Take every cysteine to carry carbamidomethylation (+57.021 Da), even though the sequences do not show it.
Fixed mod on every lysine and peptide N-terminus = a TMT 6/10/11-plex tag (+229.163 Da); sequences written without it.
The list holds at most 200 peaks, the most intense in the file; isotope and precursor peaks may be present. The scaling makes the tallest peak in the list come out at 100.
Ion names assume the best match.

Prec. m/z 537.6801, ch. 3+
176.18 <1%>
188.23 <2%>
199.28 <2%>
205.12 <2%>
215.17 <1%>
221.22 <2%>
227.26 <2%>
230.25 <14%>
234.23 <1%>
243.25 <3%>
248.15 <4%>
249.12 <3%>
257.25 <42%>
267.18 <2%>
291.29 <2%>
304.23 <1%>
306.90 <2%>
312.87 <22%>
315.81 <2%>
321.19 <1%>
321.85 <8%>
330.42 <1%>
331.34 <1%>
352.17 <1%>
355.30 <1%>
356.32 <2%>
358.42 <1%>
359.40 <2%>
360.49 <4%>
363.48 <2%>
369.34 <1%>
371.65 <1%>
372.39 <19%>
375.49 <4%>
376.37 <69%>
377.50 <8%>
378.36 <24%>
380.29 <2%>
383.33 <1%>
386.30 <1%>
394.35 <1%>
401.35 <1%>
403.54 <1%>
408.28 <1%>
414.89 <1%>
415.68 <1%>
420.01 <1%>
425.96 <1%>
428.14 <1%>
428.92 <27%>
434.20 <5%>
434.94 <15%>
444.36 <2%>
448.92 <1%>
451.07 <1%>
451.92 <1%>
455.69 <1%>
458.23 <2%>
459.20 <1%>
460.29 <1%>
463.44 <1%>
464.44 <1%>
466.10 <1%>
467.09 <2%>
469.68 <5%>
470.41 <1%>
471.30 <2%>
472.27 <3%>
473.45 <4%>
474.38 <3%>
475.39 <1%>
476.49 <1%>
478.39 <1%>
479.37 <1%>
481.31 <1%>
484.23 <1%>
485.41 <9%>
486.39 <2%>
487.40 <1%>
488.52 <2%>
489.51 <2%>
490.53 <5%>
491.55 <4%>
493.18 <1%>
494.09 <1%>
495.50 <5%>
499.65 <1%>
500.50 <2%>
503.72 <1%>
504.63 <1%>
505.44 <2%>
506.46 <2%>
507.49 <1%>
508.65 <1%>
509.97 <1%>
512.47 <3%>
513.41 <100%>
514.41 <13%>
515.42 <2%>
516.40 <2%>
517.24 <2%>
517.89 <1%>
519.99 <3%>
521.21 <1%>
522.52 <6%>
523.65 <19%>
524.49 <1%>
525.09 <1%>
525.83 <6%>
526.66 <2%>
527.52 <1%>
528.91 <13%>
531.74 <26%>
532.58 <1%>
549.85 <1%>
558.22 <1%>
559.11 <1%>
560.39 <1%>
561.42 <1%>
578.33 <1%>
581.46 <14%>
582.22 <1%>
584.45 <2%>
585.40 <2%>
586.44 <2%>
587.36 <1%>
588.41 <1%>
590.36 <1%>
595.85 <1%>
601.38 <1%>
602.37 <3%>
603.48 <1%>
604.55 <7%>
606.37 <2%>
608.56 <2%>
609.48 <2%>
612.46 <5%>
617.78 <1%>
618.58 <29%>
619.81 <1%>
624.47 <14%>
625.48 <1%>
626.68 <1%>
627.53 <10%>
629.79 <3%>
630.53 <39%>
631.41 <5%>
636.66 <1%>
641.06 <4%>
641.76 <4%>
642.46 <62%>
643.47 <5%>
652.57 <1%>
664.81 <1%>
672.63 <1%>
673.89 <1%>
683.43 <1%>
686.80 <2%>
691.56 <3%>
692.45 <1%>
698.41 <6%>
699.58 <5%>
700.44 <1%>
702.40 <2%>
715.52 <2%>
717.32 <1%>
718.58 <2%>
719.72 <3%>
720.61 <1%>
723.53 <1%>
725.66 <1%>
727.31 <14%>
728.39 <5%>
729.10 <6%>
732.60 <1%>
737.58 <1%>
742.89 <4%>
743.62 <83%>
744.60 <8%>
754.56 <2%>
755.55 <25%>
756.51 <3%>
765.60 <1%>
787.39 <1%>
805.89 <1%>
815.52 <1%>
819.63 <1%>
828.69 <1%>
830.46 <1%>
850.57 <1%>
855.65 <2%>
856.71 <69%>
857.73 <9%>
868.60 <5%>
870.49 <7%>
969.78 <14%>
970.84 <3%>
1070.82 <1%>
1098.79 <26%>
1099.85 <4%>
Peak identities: 376.37 y1+, 513.41 y2+, 257.25 y2++, 642.46 y3+, 321.85 y3++, 755.55 y4+, 378.36 y4++, 868.60 y5+, 434.94 y5++, 641.06 y9++, 630.53 b4+, 743.62 b5+, 372.39 b5++, 856.71 b6+, 428.92 b6++, 969.78 b7+, 485.41 b7++, 1098.79 b8+, 618.58 b9++, 624.47 y3-H2O+, 612.46 b4-H2O+, 531.74 precursor-H2O+++, 377.50 y1+ isotope, 514.41 y2+ isotope, 625.48 y3-H2O+ isotope, 631.41 b4+ isotope, 643.47 y3+ isotope, 744.60 b5+ isotope, 756.51 y4+ isotope, 857.73 b6+ isotope, 970.84 b7+ isotope, 1099.85 b8+ isotope
Candidates, best first: {"TLSVLLLEHK": 0.99}
PTMs: only the fixed ones; Calculated mass: 1610.0173 Da; Precursor error: +0.7 ppm; Intensity explained: 66%; Bonds covered: 7 of 9; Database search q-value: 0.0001; Protein match: Zinc finger and BTB domain-containing protein 40 (ZBTB40, Q9NUA8); Position in protein: 349-358; Order taken from the database: L2-V4

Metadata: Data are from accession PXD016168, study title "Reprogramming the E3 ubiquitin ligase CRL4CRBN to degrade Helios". The sample was prepared from Homo sapiens. Recorded for this sample: run type: fraction series; strain: Jurkat; material: cells; health: T-cell acute lymphoblastic leukemia cell line; time: 4 hours; tmt channels: vehicle (DMSO) x3, ALV1 1 µM, ALV2 1 µM; fraction: 17. Enzyme used for proteolysis: trypsin. Fragmentation was carried out by CID, with Orbitrap Fusion Lumos as the instrument. Expect fragment mass errors of up to 0.5 m/z.